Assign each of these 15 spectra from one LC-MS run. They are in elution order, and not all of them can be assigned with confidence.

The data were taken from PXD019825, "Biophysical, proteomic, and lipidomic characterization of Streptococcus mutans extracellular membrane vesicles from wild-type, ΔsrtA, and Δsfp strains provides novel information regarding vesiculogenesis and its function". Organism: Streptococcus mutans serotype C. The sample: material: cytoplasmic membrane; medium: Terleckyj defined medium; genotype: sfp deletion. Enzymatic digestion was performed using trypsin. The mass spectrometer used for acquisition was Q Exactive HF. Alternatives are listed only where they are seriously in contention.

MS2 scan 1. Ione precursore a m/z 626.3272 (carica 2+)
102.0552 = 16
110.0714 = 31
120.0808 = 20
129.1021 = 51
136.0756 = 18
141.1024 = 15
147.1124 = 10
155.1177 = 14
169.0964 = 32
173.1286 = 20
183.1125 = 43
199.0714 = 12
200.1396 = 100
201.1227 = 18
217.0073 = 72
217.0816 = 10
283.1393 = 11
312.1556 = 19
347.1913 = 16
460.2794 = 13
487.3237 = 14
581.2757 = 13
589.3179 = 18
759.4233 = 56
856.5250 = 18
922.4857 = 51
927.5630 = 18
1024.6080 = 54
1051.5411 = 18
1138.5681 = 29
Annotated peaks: y1+ +K (147.11); y3+ +AE (347.19); y4+ +L (460.28); y5+ +Q(+0.98) (589.32); y7+ +GL (759.42); y8+ +Y (922.49); y10+ +SE (1138.57); b2+ +LS (201.12); y1-H2O+ (129.10); b2-H2O+ (183.11); b3-H2O+ (312.16); a2+ (173.13); immonium E (102.06); immonium Y (136.08)
Putative peptide: LSEYGLQ(+0.98)LAEK
Estimated confidence: 0.99
Formula: C56H90N12O20 | Explained intensity: 46% | Source protein: Small ribosomal subunit protein uS4 (rpsD, P59133) | Residues the ladder does not order: G5-L6, A9-E10

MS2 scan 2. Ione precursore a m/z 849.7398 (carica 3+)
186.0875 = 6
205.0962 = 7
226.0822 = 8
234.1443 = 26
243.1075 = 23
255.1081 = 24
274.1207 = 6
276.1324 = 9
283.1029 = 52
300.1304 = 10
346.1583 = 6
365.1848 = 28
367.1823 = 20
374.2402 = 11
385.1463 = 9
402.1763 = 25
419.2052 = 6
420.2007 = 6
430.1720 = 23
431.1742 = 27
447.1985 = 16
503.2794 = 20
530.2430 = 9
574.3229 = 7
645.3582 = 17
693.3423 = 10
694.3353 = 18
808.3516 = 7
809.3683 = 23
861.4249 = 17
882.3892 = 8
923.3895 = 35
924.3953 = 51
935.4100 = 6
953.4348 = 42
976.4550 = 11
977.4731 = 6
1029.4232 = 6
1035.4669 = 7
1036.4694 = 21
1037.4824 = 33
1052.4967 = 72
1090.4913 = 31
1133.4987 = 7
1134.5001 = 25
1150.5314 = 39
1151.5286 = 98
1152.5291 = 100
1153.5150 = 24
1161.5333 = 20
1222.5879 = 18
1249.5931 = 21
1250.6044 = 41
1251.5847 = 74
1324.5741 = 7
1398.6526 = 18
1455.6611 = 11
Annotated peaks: y3+ +NLK (374.24); y4+ +E (503.28); y5+ +A (574.32); y6+ +A (645.36); y8+ +SE (861.42); y9+ +D (976.46); y10+ +N (1090.49); y11+ +A (1161.53); b9+ (882.39); b10+ +A (953.43); b11+ +V (1052.50); b13+ +VA (1222.59); b14++ +Y (693.34); y20-NH3++ (1036.47); b10-H2O+ (935.41)
Putative peptide: ATADVAHDTAVVAYANDSEAAENLK with an M+1 precursor
Estimated confidence: 0.99
Formula: C107H168N30O42 | Explained intensity: 24% | Source protein: DegV family protein (IGS65_008460, A0AAX1K1S5) | Residues the ladder does not order: A1-T9, V12-A13, S18-E19, N23-K25

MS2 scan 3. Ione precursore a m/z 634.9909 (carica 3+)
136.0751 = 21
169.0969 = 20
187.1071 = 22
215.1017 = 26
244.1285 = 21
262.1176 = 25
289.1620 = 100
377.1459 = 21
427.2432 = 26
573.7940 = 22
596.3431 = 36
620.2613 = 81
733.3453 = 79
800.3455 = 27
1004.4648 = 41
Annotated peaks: y2+ +NR (289.16); y5+ +TN(+0.98)D (620.26); y6+ +I (733.35); y9+ +DGV (1004.46); b2+ +VD (215.10); a2+ (187.11); internal-KD (244.13); internal-FN (262.12); internal-DFN (377.15)
Putative peptide: VDFNVPVKDGVITN(+0.98)DNR
Estimated confidence: 0.80

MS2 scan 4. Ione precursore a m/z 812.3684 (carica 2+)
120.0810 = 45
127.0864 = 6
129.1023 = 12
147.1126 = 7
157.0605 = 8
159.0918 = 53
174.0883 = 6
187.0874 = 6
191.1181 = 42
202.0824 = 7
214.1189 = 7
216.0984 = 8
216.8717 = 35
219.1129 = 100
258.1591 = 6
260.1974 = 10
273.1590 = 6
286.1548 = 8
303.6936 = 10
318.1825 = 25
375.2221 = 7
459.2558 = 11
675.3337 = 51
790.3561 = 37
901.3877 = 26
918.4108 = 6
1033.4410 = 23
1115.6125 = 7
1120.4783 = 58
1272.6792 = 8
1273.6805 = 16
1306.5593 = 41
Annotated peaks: y1+ +K (147.11); y2+ +L (260.20); y3+ +D (375.22); y6+ +GQD (675.33); y7+ +N(+0.98) (790.36); y8+ +Q (918.41); y9+ +D (1033.44); y10+ +S (1120.48); y11+ +W (1306.56); b2+ +FA (219.11); b3+ +V (318.18); y1-H2O+ (129.10); y8-NH3+ (901.39); a2+ (191.12); internal-VW-CO (258.16); internal-VW (286.15); immonium F (120.08); immonium W (159.09)
Putative peptide: FAVWSDQN(+0.98)GQDDLK
Estimated confidence: 0.98
Formula: C71H102N18O26 | Explained intensity: 80% | Residues the ladder does not order: F1-A2, G9-D11

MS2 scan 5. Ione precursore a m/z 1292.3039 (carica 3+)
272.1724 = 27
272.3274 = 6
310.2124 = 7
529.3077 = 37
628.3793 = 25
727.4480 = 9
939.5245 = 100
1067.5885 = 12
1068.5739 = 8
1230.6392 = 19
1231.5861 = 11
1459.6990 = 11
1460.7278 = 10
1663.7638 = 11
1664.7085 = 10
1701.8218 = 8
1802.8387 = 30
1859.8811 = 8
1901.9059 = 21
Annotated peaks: y2+ +PR (272.17); y5+ +GSL (529.31); y6+ +V (628.38); y7+ +V (727.45); y9+ +PD (939.52); y10+ +Q (1067.59); y11+ +Y (1230.64); y13+ +ND (1459.70); y15+ +NQ (1701.82); y16+ +T (1802.84); y17+ +V (1901.91); b11+ (1231.59); b15+ (1663.76); b17+ +PV (1859.88); internal-PVI (310.21)
Putative peptide: FDIDAIHQAGYTTETPVIVTNQNDYQPDVVGSLPR with an M+1 precursor
Estimated confidence: 0.90
Formula: C171H261N45O58 | Explained intensity: 91% | Residues the ladder does not order: F1-Y11, T12-T15, P16-V17, N21-Q22, N23-D24, P27-D28, G31-L33, P34-R35

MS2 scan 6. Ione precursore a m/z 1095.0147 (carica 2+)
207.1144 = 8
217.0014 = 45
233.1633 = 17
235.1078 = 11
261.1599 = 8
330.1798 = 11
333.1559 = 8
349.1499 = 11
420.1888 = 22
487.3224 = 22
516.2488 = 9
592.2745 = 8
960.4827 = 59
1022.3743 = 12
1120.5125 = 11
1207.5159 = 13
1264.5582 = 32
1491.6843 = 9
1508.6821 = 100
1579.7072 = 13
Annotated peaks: y5+ (487.32); y9+ (960.48); y10+ +C(+57.02) (1120.51); y12+ +GS (1264.56); y14+ +PF (1508.68); y15+ +A (1579.71); b2+ +LF (261.16); y14-NH3+ (1491.68); b3-H2O+ (330.18); b5-NH3+ (592.27); a2+ (233.16); internal-FS-CO (207.11); internal-FS (235.11); internal-FNA (333.16); internal-SFN (349.15); internal-SFNA (420.19)
Putative peptide: LFSFNAPFGSC(+57.02)PTC(+57.02)DGLGIK with an M+1 precursor
Estimated confidence: 0.90
Formula: C98H146N24O29S2 | Explained intensity: 81% | Source protein: UvrABC system protein A (uvrA, P72481) | Residues the ladder does not order: L1-F2, S3-N5, P7-F8, G9-S10, P12-D15, G16-K20

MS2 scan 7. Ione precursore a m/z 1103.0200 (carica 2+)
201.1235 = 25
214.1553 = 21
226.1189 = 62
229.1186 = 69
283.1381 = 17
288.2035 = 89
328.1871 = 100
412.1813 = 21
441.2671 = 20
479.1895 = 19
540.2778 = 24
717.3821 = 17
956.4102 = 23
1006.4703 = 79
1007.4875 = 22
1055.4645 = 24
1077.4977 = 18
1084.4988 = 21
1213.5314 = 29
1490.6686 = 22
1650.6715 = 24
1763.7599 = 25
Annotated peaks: y2+ +LR (288.20); y9+ (1084.50); y10+ +E (1213.53); y12+ +NY (1490.67); y13+ +C(+57.02) (1650.67); y14+ +I (1763.76); b2+ +DL (229.12); b3+ +V (328.19); b4+ +I (441.27); a2+ (201.12)
Putative peptide: DLVIIC(+57.02)NYEGNAYFEDLR with an M+1 precursor
Estimated confidence: 0.90
Formula: C98H146N24O32S | Explained intensity: 55% | Residues the ladder does not order: D1-L2, N7-Y8, G10-D16, L17-R18

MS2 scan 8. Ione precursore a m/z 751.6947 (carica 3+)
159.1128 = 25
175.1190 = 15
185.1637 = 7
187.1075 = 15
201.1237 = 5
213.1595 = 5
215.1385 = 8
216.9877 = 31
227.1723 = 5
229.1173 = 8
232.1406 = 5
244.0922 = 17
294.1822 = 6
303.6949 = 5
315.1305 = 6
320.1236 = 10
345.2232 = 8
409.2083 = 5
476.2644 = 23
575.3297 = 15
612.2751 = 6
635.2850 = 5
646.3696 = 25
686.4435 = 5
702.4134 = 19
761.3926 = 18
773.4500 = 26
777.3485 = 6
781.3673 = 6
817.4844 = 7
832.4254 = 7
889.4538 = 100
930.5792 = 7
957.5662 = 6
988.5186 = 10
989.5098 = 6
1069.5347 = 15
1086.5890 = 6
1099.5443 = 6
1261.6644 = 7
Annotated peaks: y1+ +R (175.12); y2+ +G (232.14); y3+ +I (345.22); y4+ +M (476.26); y5+ +V (575.33); y6+ +A (646.37); y7+ +D (761.39); y8+ +A (832.43); y9+ +G (889.45); y10+ +V (988.52); b2+ +SV (187.11); b7+ (777.35); y11-NH3+ (1099.54); a2+ (159.11); internal-VE-CO (201.12); internal-VE (229.12); internal-DQ (244.09); internal-DAQ (315.13)
Putative peptide: SVEDAQFMIDQVGADAVMIGR with an M+1 precursor
Estimated confidence: 0.98
Formula: C95H154N26O33S2 | Explained intensity: 61% | Source protein: tRNA-dihydrouridine synthase (dusB, A0AAX1K1U0) | Residues the ladder does not order: S1-V2, E3-F7, M8-Q11

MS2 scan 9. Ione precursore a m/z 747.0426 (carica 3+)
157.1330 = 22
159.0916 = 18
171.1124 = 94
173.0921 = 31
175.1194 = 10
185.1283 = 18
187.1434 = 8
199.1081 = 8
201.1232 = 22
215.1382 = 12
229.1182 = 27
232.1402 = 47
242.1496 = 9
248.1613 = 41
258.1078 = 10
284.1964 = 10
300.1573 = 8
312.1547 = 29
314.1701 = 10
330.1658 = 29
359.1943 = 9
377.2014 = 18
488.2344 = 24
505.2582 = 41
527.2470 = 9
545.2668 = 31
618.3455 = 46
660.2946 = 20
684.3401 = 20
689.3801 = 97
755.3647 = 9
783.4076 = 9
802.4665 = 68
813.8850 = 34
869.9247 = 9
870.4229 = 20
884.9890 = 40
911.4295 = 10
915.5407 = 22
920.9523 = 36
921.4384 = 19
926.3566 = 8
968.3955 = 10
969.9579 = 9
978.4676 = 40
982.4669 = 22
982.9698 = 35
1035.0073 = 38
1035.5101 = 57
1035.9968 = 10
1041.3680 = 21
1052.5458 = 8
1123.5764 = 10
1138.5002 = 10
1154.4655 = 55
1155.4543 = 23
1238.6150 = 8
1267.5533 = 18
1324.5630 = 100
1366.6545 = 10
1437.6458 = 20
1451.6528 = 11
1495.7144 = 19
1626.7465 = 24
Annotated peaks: y2+ +TK (248.16); y3+ +E (377.20); y4+ +Q (505.26); y5+ +I (618.35); y6+ +A (689.38); y7+ +L (802.47); y8+ +I (915.54); y9+ +D(+21.98) (1052.55); y10+ +A (1123.58); y11+ +D (1238.62); y13+ +EQ (1495.71); y14+ +M (1626.75); y14++ (813.89); y15++ +L (870.42); y16++ +T (920.95); y17++ +D (978.47); y18++ +L (1035.01); b2+ +AV (171.11); b3+ +L (284.20); b12+ (1324.56); b13+ +I (1437.65); y3-H2O+ (359.19); y4-NH3+ (488.23); y17-NH3++ (969.96); internal-LA-CO (157.13); internal-LA (185.13); internal-TL-CO (187.14); internal-LD-CO (201.12); internal-TL (215.14); internal-LD (229.12); internal-IQ (242.15); internal-EQ (258.11); internal-LDT-H2O (312.15); internal-LDT (330.17); y18++ isotope (1035.51)
Putative peptide: AVLDTLMEQDADILAIQETK, carrying a sodium ion in place of a proton (+21.982 Da) at an undetermined site
Estimated confidence: 0.90
Source protein: Exodeoxyribonuclease (smnA, Q9AIV4)

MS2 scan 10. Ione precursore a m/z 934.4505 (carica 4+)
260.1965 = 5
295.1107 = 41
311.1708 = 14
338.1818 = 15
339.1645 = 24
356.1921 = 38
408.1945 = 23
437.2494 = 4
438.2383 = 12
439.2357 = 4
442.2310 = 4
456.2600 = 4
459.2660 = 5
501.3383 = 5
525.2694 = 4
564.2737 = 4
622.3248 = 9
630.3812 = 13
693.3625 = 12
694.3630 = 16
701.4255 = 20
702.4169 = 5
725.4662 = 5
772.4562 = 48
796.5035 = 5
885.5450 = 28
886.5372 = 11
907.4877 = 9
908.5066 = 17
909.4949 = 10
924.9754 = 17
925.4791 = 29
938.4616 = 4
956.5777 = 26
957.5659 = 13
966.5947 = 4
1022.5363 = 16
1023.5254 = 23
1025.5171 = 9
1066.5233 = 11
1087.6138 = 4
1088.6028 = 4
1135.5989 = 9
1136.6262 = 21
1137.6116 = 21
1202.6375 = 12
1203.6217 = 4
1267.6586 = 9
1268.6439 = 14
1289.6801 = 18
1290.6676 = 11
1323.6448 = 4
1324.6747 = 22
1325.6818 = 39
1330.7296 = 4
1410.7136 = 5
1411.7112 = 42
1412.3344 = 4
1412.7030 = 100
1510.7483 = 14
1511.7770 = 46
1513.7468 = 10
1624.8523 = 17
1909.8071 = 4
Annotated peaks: y2+ +LK (260.20); y4+ +QL (501.34); y5+ +E (630.38); y7+ +AA (772.46); y8+ +I (885.55); y9+ +A (956.58); y10+ +M (1087.61); y11+ +D (1202.64); y12+ +S (1289.68); b2+ +FM(+15.99) (295.11); b3+ +L (408.19); y29-H2O++ (1513.75); internal-AEQL (442.23)
Putative peptide: FM(+15.99)LPN(+0.98)AEYLIHQPMGGTGGGTQQSDMAIAAEQLLK
Estimated confidence: 0.45
Next best: FM(+15.99)LPNAEYLIHQPMGGTGGGTQ(+0.98)QSDMAIAAEQLLK, probability 0.10; FM(+15.99)LPNAEYLIHQPMGGTGGGTQQSDMAIAAEQLLK with an M+1 precursor, probability 0.10; FM(+15.99)LPNAEYLIHQPMGGTGGGTQQ(+0.98)SDMAIAAEQLLK, probability 0.10
Either deamidation, or the instrument picked a heavier isotope.

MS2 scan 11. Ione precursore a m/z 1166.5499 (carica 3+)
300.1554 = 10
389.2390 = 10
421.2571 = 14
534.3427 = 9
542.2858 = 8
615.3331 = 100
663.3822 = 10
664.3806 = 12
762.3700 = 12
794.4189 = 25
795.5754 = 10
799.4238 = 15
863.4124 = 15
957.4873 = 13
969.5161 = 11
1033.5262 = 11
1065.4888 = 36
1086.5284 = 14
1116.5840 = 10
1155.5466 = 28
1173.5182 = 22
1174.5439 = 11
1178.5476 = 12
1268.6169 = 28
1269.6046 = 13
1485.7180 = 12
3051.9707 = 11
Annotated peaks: y3+ +IEK (389.24); y5+ +PE (615.33); y6+ +M(+15.99) (762.37); y7+ +T (863.41); y9+ +GI (1033.53); b4+ (421.26); b5+ +L (534.34); b6+ +E (663.38); b7+ +M (794.42); b8+ +Y (957.49); b9+ +E (1086.53); b13+ (1485.72); y7-CH4SO+ (799.42); b10-H2O+ (1155.55); b11-H2O+ (1268.62)
Putative peptide: VLHALEMYESLQASIEEGDSN(+0.98)FGITM(+15.99)PEIEK
Estimated confidence: 0.50
Next best: VLHALEMYESLQASIEEGDSNFGITM(+15.99)PEIEK with an M+1 precursor, probability 0.35; VLHALEMYESLQ(+0.98)ASIEEGDSNFGITM(+15.99)PEIEK, probability 0.05
Either deamidation, or the instrument picked a heavier isotope.
Source protein: Septation ring formation regulator EzrA (ezrA, Q8DTQ3)

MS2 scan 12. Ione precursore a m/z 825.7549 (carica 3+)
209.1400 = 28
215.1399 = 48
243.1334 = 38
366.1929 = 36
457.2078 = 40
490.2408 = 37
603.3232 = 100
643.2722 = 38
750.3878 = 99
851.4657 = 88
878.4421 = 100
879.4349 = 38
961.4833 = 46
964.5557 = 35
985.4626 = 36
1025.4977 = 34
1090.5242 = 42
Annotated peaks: y4+ (490.24); y5+ +L (603.32); y6+ +F (750.39); y8+ +GA (878.44); y9+ +M(+15.99) (1025.50); b8+ (851.47); b9+ +L (964.56); y9-CH4SO+ (961.48); y10-CH4SO+ (1090.52); b3-H2O+ (366.19); a2+ (209.14); internal-LT (215.14); internal-LE (243.13)
Putative peptide: HVFPGLTVLENLEM(+15.99)GAFLSNNR with an M+1 precursor
Estimated confidence: 0.85
Formula: C110H172N30O33S | Explained intensity: 83% | Source protein: ABC transporter ATP-binding protein (IGS65_000440, A0AAX1K2H8) | Residues the ladder does not order: H1-V8, E10-E13, G15-A16, S19-R22

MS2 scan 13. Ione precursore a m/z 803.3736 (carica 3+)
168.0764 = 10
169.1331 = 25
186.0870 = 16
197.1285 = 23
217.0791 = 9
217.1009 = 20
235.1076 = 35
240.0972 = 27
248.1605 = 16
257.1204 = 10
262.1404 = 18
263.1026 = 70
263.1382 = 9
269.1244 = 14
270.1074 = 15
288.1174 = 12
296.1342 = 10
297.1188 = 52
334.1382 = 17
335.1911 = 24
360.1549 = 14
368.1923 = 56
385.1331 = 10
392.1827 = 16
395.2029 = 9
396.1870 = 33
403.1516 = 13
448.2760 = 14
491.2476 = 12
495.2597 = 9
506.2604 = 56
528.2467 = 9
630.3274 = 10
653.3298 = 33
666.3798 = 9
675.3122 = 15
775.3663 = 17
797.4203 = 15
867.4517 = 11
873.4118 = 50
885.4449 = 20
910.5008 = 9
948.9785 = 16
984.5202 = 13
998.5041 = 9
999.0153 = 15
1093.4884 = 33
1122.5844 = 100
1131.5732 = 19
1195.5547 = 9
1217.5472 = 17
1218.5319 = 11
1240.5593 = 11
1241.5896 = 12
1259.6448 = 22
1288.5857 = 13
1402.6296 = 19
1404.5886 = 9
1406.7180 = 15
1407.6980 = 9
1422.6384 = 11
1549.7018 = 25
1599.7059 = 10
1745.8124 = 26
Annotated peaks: y2+ +DK (262.14); y4+ +PF (506.26); y5+ +F (653.33); y10+ (1217.55); y11+ +A (1288.59); y12+ +N (1402.63); y13+ +F (1549.70); y15+ +PV (1745.81); y15++ (873.41); b2+ +FD (263.10); b3+ +A (334.14); y3-NH3+ (392.18); a2+ (235.11); internal-ASE-H2O (270.11); internal-ASE (288.12); internal-DFP (360.15)
Putative peptide: FDASEIPVFNAGEIQDFPFDK with a sodium ion in place of a proton (+21.982 Da); the site is not settled
Estimated confidence: 0.90
Source protein: 3-oxoacyl-[acyl-carrier-protein] synthase 2 (fabF, A0AAX1K2D4)

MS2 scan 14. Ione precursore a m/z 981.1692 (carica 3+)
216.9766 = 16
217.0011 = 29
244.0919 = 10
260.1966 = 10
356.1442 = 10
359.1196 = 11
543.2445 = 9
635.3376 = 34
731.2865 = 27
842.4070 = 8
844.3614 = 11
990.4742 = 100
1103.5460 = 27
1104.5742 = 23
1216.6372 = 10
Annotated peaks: y2+ +IK (260.20); y5+ +PYD (635.34); y8+ +PEE (990.47); y9+ +I (1103.55); y10+ +I (1216.64); b3+ +N(+0.98)AG (244.09); b4+ +D (359.12); b6+ +IA (543.24); b8+ +LW (842.41); internal-PEE (356.14); internal-PEEPYD (731.29)
Putative peptide: N(+0.98)AGDIALWSGIAAGADQIIIPEEPYDIK
Estimated confidence: 0.85
Formula: C133H205N31O44 | Explained intensity: 76% | Source protein: ATP-dependent 6-phosphofructokinase (pfkA, Q8DTX6) | Residues the ladder does not order: N1-G3, I5-A6, L7-W8, S9-I18, P21-E23, P24-D26, I27-K28

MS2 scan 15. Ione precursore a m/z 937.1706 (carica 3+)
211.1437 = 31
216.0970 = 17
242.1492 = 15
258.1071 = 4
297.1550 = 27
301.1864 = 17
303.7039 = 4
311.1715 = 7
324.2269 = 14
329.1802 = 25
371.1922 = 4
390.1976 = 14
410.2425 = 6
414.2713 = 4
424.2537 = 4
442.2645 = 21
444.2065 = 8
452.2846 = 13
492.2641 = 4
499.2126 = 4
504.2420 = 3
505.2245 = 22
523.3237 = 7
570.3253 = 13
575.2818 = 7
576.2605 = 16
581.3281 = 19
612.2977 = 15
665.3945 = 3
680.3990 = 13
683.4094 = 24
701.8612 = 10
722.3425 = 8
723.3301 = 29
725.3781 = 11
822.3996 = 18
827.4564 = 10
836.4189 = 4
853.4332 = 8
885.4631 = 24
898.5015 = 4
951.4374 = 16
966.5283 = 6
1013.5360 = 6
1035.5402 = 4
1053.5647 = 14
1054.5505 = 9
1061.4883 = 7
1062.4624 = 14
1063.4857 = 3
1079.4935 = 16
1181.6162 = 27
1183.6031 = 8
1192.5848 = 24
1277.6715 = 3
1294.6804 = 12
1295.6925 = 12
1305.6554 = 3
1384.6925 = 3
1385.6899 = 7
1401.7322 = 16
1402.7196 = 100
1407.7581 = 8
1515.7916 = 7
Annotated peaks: y3+ +NEK (390.20); y4+ +N(+0.98) (505.22); y5+ +A (576.26); y6+ +F (723.33); y7+ +V (822.40); y8+ +E (951.44); y9+ +Q (1079.49); y10+ +I (1192.58); y11+ +I (1305.66); y12+ +P (1402.72); y12++ (701.86); y13+ +L (1515.79); b3+ +SAG (216.10); b4+ +L (329.18); b5+ +I (442.26); b6+ +Q (570.33); b7+ +I (683.41); b9+ +SD (885.46); b11+ +PA (1053.56); b12+ +Q (1181.62); b13+ +L (1294.68); b14+ +L (1407.76); y9-H2O+ (1061.49); y9-NH3+ (1062.46); y12-H2O+ (1384.69); y12-NH3+ (1385.69); b4-H2O+ (311.17); b5-H2O+ (424.25); b7-H2O+ (665.39); b11-H2O+ (1035.54); b13-NH3+ (1277.67); a4+ (301.19); a5+ (414.27); internal-LP (211.14); internal-IQ (242.15); internal-QE (258.11); internal-PAQ (297.16); internal-LLP (324.23); internal-IQE (371.19); internal-QISD (444.21); internal-QLLP (452.28); internal-QEVF (504.24); internal-PAQLL (523.32); internal-PIIQE (581.33); internal-PIIQEV (680.40); b13+ isotope (1295.69)
Putative peptide: SAGLIQISDPAQLLPIIQEVFAN(+0.98)NEK
Estimated confidence: 0.95
Formula: C126H205N31O41 | Explained intensity: 84% | Source protein: Aspartyl/glutamyl-tRNA(Asn/Gln) amidotransferase subunit B (gatB, Q8DSG6) | Residues the ladder does not order: S1-G3, S8-D9, P10-A11, N24-K26